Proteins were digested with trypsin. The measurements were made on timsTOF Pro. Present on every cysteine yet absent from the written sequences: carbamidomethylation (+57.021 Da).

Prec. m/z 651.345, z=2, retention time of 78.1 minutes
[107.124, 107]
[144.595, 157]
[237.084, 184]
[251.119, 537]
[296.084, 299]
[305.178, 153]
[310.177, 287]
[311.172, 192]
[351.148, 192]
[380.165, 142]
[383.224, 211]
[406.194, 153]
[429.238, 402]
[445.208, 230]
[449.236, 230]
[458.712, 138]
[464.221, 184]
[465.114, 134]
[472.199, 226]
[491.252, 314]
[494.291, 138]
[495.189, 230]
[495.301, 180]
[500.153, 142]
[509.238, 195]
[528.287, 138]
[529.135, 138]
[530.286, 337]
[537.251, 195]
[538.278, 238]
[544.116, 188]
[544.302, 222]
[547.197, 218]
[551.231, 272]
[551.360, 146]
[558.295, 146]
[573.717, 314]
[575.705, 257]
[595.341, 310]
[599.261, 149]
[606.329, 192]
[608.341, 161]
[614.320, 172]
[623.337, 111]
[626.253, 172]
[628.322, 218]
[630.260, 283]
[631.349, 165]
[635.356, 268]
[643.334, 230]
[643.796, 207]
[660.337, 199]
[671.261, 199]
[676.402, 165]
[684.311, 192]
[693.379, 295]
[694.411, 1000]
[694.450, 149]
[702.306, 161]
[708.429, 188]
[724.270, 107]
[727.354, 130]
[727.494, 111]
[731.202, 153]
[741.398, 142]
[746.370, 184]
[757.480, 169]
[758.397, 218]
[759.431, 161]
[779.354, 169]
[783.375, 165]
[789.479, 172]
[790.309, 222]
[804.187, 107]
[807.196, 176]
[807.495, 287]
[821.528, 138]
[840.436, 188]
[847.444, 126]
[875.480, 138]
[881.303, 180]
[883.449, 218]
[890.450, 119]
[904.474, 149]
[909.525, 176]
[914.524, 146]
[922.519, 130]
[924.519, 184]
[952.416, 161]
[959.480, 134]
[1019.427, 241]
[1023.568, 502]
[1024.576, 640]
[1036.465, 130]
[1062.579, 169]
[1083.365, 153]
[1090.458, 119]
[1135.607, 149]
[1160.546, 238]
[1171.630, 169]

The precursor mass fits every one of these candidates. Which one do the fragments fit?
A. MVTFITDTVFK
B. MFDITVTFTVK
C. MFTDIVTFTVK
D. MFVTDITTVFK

(C)
Match counts for b and y ions: 1 for A, 4 for B, 8 for C and 5 for D.

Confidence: 0.99
Ion assignments: y4 (494.291) | y5 (595.341) | y6 (694.411) | y7 (807.495) | y8 (922.519) | y9 (1023.568) | b3 (380.165) | b4 (495.189) | y6-H2O (676.402) | y7-H2O (789.479) | a2 (251.119) | y9 13C (1024.576)